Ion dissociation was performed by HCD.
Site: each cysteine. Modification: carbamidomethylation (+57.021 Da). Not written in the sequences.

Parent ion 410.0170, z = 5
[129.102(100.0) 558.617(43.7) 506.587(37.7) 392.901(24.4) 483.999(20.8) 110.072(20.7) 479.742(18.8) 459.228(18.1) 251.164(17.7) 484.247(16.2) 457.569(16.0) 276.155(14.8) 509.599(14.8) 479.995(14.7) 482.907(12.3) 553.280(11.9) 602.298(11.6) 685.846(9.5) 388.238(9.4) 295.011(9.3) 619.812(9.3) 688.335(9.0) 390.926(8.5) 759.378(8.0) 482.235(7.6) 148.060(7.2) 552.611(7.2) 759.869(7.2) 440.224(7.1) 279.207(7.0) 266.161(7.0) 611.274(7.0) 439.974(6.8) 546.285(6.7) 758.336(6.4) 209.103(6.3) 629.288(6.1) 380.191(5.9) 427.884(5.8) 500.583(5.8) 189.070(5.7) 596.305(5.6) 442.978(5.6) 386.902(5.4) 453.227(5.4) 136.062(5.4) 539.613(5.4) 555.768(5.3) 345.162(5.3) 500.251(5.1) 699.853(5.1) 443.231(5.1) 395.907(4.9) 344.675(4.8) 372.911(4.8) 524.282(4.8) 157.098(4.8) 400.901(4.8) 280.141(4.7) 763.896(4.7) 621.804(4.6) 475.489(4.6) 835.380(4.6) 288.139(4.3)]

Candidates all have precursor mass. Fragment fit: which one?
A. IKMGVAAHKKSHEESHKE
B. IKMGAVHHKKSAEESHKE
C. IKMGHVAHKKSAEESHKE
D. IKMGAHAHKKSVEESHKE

Answer: A
Matched b and y ions stand at 15 for A, 9 for B, 8 for C and 8 for D.

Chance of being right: 98%
Marked peaks: 110.07 [Imm-H], 148.06 [y1], 276.16 [y2], 280.14 [int(AAH)], 288.14 [int(MGV)], 459.23 [y11+++], 482.24 [y4-H2O], 482.91 [y12+++], 500.25 [y4], 506.59 [y13+++], 539.61 [y14+++], 555.77 [y9++], 558.62 [y15+++], 602.30 [y16+++], 611.27 [y5-H2O], 619.81 [y10++], 629.29 [y5], 688.34 [y11++], 758.34 [y6], 759.38 [y13++]